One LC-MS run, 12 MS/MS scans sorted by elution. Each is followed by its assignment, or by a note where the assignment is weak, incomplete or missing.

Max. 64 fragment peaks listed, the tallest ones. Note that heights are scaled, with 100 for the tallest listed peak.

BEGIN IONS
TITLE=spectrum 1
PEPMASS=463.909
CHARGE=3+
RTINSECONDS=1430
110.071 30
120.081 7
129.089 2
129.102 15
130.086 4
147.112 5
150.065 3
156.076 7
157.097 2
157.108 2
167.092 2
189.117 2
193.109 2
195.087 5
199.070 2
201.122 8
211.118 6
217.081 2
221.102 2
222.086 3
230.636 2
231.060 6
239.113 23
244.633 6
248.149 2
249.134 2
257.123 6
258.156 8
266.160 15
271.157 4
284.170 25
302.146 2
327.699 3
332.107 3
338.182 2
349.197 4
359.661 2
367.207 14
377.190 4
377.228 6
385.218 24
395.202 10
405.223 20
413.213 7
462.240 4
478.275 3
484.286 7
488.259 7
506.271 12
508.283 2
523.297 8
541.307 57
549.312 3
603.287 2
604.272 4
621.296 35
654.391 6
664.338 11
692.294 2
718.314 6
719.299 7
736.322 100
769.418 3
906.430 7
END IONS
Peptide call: RTFTDDLGVTHK, almost certain
Theoretical neutral mass: 1388.7048 Da
From protein: Uncharacterized protein (PTTT1_LOCUS6327, A0A8J9X1K3)
Location: 23-34
Measured neutral mass: 1388.705 Da
Fragment ions: 147.112 is y1; 284.170 is y2; 385.218 is y3; 484.286 is y4; 541.307 is y5; 271.157 is y5++; 654.391 is y6; 327.699 is y6++; 769.418 is y7; 258.156 is b2; 405.223 is b3; 506.271 is b4; 621.296 is b5; 736.322 is b6; 906.430 is b8; 129.102 is y1-H2O; 130.086 is y1-NH3; 266.160 is y2-H2O; 367.207 is y3-H2O; 523.297 is y5-H2O; 488.259 is b4-H2O; 244.633 is b4-H2O++; 603.287 is b5-H2O; 604.272 is b5-NH3; 302.146 is b5-H2O++; 718.314 is b6-H2O; 719.299 is b6-NH3; 359.661 is b6-H2O++; 377.228 is a3; 478.275 is a4; 157.097 is GV internal; 199.070 is TD-H2O internal; 201.122 is VT internal; 211.118 is TH-CO internal; 217.081 is TD internal; 221.102 is TH-H2O internal; 231.060 is DD internal; 239.113 is TH internal; 332.107 is TDD internal; 338.182 is VTH internal; 395.202 is GVTH internal; 110.071 is imm H; 120.081 is imm F

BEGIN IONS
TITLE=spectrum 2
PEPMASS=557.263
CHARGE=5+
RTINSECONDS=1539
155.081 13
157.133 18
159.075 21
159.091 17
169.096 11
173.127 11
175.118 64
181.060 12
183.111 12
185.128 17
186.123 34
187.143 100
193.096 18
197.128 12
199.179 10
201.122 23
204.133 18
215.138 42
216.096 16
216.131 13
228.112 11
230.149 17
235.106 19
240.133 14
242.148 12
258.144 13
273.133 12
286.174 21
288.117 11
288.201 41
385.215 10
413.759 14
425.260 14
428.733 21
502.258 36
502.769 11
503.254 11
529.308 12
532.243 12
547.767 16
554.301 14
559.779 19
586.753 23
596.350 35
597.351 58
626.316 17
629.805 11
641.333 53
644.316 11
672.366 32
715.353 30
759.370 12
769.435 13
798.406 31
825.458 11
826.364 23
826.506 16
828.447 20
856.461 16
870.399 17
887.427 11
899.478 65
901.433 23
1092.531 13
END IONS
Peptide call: no peptide assigned
Measured neutral mass: 2781.279 Da

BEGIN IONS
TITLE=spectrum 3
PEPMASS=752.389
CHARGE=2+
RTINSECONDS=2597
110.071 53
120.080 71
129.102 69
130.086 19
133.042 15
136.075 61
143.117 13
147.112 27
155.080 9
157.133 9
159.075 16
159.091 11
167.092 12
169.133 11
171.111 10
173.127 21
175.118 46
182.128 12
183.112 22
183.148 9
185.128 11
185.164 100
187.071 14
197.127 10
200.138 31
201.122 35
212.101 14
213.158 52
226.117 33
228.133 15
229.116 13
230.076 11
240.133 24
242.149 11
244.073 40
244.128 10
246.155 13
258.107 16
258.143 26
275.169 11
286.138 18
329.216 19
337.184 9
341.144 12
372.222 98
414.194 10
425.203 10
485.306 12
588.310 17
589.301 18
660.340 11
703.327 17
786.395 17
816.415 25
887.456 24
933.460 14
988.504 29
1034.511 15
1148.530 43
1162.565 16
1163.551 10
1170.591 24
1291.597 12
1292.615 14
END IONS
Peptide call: LVEGATFDE[+57.0215]LPQK, less likely; alternatively LVEGATFD[+57.0215]ELPQK, less likely
These differ only in where the modification sits.
Measured neutral mass: 1502.763 Da
Fragment ions under the best match: 147.112 is y1; 275.169 is y2; 372.222 is y3; 485.306 is y4; 786.395 is y6; 933.460 is y7; 1034.511 is y8; 1162.565 is y10; 1291.597 is y11; 213.158 is b2; 129.102 is y1-H2O; 130.086 is y1-NH3; 258.143 is y2-NH3; 185.164 is a2; 258.107 is EGA internal; 286.138 is VEG internal; 120.080 is imm F

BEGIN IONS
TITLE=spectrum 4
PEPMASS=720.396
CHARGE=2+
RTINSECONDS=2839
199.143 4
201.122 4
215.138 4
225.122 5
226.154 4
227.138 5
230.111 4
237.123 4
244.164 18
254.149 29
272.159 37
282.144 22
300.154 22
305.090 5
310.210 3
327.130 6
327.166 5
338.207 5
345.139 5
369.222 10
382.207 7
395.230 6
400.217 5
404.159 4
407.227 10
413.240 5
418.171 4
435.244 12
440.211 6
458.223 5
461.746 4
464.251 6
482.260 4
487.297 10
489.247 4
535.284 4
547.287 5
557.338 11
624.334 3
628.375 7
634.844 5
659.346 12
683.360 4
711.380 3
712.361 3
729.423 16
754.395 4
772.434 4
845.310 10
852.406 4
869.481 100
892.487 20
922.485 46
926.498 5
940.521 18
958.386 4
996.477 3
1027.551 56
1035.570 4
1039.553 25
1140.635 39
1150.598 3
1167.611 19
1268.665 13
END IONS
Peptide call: E[+57.0215]LISAPIGDQIAR, about even; alternatively [+57.0215]-ELISAPIGDQIAR, less likely
These differ only in where the modification sits.
Measured neutral mass: 1438.777 Da
Fragment ions under the best match: 487.297 is y4; 659.346 is y6; 772.434 is y7; 869.481 is y8; 435.244 is y8++; 940.521 is y9; 1027.551 is y10; 1140.635 is y11; 300.154 is b2; 413.240 is b3; 282.144 is b2-H2O; 395.230 is b3-H2O; 482.260 is b4-H2O; 272.159 is a2; 201.122 is IS internal; 624.334 is PIGDQI internal

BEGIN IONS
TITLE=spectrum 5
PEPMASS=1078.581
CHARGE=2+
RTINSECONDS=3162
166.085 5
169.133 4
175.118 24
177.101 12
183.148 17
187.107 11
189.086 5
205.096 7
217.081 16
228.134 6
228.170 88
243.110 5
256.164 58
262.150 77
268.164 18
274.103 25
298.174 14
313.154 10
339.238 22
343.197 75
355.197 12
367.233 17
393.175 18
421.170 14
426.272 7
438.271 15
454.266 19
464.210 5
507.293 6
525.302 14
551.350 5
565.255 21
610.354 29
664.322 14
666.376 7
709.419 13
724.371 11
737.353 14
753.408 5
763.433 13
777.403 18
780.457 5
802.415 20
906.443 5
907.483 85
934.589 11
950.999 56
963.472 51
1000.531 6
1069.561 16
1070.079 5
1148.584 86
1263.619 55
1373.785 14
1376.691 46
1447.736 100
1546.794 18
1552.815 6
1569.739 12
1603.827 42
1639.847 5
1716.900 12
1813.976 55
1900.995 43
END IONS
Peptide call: [+57.0215]-VVSPLGVAIDGKGEIVTSDSR, highly likely
Theoretical neutral mass: 2155.1485 Da
From protein: ATP synthase subunit alpha, chloroplastic (atpA, A0T0F1)
Location: 108-128
Measured neutral mass: 2155.147 Da
Fragment ions: 175.118 is y1; 262.150 is y2; 464.210 is y4; 565.255 is y5; 664.322 is y6; 777.403 is y7; 906.443 is y8; 963.472 is y9; 1148.584 is y11; 1263.619 is y12; 1376.691 is y13; 1447.736 is y14; 724.371 is y14++; 1546.794 is y15; 1603.827 is y16; 802.415 is y16++; 1716.900 is y17; 1813.976 is y18; 907.483 is y18++; 1900.995 is y19; 950.999 is y19++; 1000.531 is y20++; 256.164 is b2; 343.197 is b3; 610.354 is b6; 709.419 is b7; 780.457 is b8; 228.170 is a2; 1069.561 is precursor-H2O++; 187.107 is VS internal; 189.086 is TS internal; 228.134 is GVA internal; 268.164 is PLG internal; 298.174 is SPL internal; 355.197 is SPLG internal; 367.233 is PLGV internal; 438.271 is PLGVA internal; 551.350 is PLGVAI internal

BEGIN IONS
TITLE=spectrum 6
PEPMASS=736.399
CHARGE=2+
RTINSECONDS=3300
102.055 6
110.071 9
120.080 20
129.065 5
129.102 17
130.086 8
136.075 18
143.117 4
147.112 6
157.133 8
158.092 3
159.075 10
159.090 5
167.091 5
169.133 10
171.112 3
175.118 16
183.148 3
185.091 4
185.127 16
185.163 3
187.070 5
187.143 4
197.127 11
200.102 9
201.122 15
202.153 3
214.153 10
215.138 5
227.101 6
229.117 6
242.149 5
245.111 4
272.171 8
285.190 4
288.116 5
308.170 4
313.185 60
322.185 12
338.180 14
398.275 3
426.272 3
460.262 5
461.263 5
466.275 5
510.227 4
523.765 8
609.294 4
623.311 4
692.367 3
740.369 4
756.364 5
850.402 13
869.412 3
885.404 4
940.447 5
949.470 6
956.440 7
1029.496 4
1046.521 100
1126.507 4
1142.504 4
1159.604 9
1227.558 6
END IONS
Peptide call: IAQIPVGD[+57.0215]EFLGR, less likely; alternatively IAQIPVGDE[+57.0215]FLGR, less likely
These differ only in where the modification sits.
Measured neutral mass: 1470.783 Da
Fragment ions under the best match: 175.118 is y1; 850.402 is y7; 949.470 is y8; 1046.521 is y9; 523.765 is y9++; 1159.604 is y10; 185.127 is b2; 313.185 is b3; 426.272 is b4; 158.092 is y1-NH3; 1029.496 is y9-NH3; 157.133 is a2; 285.190 is a3; 398.275 is a4; 143.117 is LG-CO internal; 169.133 is PV-CO internal; 171.112 is LG internal; 197.127 is PV internal; 200.102 is AQ internal; 214.153 is QI-CO internal; 242.149 is QI internal; 102.055 is imm E; 120.080 is imm F

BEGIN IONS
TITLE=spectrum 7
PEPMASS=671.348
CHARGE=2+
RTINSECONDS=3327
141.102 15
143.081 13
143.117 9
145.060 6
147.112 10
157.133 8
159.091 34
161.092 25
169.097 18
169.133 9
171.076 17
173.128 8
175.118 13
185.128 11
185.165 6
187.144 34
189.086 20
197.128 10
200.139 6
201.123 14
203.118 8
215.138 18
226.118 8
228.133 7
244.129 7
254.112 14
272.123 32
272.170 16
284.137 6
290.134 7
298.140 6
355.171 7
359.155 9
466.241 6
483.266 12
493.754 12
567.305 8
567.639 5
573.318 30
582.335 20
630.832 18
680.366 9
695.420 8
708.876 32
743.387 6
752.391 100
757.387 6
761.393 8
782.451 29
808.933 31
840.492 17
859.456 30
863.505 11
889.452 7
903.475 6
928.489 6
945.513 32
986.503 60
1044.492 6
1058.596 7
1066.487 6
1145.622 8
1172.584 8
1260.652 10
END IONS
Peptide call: APWPQETWGLR selected as M+1, highly likely
Theoretical neutral mass: 1339.6673 Da
From protein: Helicase-associated domain-containing protein (PHATRDRAFT_44894, B7FW16)
Location: 383-393
Measured neutral mass: 1340.681 Da (M+1 peak)
Fragment ions: 175.118 is y1; 761.393 is y6; 889.452 is y7; 986.503 is y8; 493.754 is y8++; 1172.584 is y9; 169.097 is b2; 743.387 is y6-H2O; 141.102 is a2; 159.091 is imm W

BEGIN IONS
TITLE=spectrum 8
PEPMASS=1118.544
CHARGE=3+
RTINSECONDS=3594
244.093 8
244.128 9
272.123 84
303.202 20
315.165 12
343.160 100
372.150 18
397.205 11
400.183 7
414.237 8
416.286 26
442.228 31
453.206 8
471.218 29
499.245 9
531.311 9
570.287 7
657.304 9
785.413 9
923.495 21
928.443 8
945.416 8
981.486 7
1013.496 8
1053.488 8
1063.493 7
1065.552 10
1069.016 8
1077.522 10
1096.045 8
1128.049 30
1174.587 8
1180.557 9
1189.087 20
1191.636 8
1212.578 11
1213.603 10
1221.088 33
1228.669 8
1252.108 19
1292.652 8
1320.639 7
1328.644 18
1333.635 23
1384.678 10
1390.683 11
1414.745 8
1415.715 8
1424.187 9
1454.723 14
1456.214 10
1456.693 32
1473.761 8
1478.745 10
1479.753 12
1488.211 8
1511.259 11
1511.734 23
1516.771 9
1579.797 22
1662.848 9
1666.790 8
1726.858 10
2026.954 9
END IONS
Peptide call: GDVAVGAQDVWTQGNGAFTGETSANM[+15.9949]LKDLGVK selected as M+1, almost certain
Theoretical neutral mass: 3351.6041 Da
From protein: Triosephosphate isomerase/glyceraldehyde-3-phosphate dehydrogenase (TPI-GapC3, Q9LE93)
Location: 82-114
Measured neutral mass: 3352.610 Da (M+1 peak)
Fragment ions: 303.202 is y3; 416.286 is y4; 531.311 is y5; 1191.636 is y11; 1478.745 is y14; 1579.797 is y15; 1726.858 is y16; 1013.496 is y20++; 1077.522 is y21++; 1128.049 is y22++; 1221.088 is y23++; 272.123 is b3; 343.160 is b4; 442.228 is b5; 499.245 is b6; 570.287 is b7; 1414.745 is y14-CH4SO; 1069.016 is y21-NH3++; 1096.045 is y22-CH4SO++; 1189.087 is y23-CH4SO++; 1212.578 is y23-NH3++; 244.128 is a3; 315.165 is a4; 244.093 is QD internal; 372.150 is GAQD internal; 1479.753 is y14 iso1

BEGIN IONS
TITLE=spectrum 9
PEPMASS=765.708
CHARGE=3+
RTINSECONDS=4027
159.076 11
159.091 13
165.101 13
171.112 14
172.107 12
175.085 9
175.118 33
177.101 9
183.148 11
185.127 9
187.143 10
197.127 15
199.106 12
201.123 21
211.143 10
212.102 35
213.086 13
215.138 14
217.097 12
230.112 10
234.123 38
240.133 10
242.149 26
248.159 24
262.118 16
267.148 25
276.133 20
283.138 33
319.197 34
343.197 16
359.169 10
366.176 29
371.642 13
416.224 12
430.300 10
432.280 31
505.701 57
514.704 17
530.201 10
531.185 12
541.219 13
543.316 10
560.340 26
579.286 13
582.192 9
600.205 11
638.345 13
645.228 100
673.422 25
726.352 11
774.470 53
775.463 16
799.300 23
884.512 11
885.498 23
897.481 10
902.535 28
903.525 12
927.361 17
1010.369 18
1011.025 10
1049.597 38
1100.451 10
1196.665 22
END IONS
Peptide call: [+57.0215]-GPTGC[+57.0215]DPGQTAFFQTLQIATK, more likely than not
Measured neutral mass: 2294.102 Da
Fragment ions: 248.159 is y2; 319.197 is y3; 432.280 is y4; 560.340 is y5; 673.422 is y6; 774.470 is y7; 902.535 is y8; 1049.597 is y9; 1196.665 is y10; 212.102 is b2; 530.201 is b5; 645.228 is b6; 799.300 is b8; 927.361 is b9; 543.316 is y5-NH3; 884.512 is y8-H2O; 885.498 is y8-NH3; 159.076 is TG internal; 171.112 is PT-CO internal; 185.127 is IA internal; 187.143 is TL-CO internal; 197.127 is TL-H2O internal; 199.106 is PT internal; 213.086 is DP internal; 215.138 is TL internal; 230.112 is QT internal; 242.149 is LQ internal; 276.133 is FQ internal; 283.138 is PGQ internal; 343.197 is QTL internal; 531.185 is PTGC[+57.0215]D internal

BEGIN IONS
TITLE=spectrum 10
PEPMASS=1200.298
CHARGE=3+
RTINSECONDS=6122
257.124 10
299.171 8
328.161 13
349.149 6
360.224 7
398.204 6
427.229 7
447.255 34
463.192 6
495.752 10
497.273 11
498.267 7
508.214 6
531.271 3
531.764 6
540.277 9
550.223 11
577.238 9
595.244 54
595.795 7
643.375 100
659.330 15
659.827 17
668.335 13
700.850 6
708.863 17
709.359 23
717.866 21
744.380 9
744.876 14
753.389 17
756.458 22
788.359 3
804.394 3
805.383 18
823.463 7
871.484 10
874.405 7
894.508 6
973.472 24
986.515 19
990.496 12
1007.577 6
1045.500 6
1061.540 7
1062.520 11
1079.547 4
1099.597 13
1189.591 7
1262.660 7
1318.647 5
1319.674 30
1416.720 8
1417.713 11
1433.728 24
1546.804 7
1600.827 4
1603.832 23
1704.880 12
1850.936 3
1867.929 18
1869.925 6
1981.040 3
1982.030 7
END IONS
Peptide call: unidentified
Measured neutral mass: 3597.872 Da

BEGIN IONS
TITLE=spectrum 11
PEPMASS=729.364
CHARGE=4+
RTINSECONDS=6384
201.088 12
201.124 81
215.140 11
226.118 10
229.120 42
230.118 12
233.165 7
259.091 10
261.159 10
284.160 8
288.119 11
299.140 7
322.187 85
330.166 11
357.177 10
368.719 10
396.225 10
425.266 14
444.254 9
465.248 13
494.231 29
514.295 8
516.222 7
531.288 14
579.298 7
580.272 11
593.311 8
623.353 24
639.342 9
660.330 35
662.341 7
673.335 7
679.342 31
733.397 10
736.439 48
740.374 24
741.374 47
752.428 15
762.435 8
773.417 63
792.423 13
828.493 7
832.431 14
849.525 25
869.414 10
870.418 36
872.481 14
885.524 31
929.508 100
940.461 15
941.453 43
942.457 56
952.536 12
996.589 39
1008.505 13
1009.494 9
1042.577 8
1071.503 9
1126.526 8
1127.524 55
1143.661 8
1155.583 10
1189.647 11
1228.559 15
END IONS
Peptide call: GPAATGALIFLC[+57.0215]AGSEELFSEIVDNGFK selected as M+1, highly likely
Theoretical neutral mass: 2912.4266 Da
From protein: Oxidoreductase (PHATRDRAFT_17487, B7FPF9)
Location: 136-163
Measured neutral mass: 2913.427 Da (M+1 peak)
Fragment ions: 465.248 is y4; 580.272 is y5; 679.342 is y6; 792.423 is y7; 1008.505 is y9; 1155.583 is y10; 226.118 is b3; 639.342 is b8; 752.428 is b9

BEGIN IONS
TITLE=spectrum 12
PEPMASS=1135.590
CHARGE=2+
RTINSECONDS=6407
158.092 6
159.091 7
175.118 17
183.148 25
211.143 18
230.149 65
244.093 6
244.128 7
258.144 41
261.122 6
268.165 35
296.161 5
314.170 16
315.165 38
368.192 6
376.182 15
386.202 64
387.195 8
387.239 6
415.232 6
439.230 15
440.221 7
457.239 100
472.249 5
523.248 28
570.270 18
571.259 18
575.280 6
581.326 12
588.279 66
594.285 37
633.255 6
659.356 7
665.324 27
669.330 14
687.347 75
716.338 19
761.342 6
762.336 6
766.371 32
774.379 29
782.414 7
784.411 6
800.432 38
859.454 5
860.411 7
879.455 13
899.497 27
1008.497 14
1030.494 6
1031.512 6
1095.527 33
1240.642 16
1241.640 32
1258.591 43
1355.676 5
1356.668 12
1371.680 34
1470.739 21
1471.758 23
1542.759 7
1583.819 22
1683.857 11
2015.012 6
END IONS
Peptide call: [+57.0215]-TVGAAMVLVLYSEITAAFNDK, more likely than not
Measured neutral mass: 2269.165 Da
Fragment ions: 376.182 is y3; 523.248 is y4; 594.285 is y5; 665.324 is y6; 766.371 is y7; 879.455 is y8; 1008.497 is y9; 1095.527 is y10; 1258.591 is y11; 1371.680 is y12; 1470.739 is y13; 1583.819 is y14; 258.144 is b2; 315.165 is b3; 386.202 is b4; 457.239 is b5; 588.279 is b6; 687.347 is b7; 800.432 is b8; 899.497 is b9; 244.128 is y2-H2O; 368.192 is b4-H2O; 439.230 is b5-H2O; 570.270 is b6-H2O; 782.414 is b8-H2O; 230.149 is a2; 659.356 is a7

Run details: Derived from Phaeodactylum tricornutum. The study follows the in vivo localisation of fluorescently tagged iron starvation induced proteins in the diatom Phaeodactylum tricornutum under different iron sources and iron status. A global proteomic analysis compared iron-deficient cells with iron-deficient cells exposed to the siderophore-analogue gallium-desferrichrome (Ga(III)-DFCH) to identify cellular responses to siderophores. Sample conditions: material: cells. Cleaved with trypsin. Which instrument? Q Exactive Plus.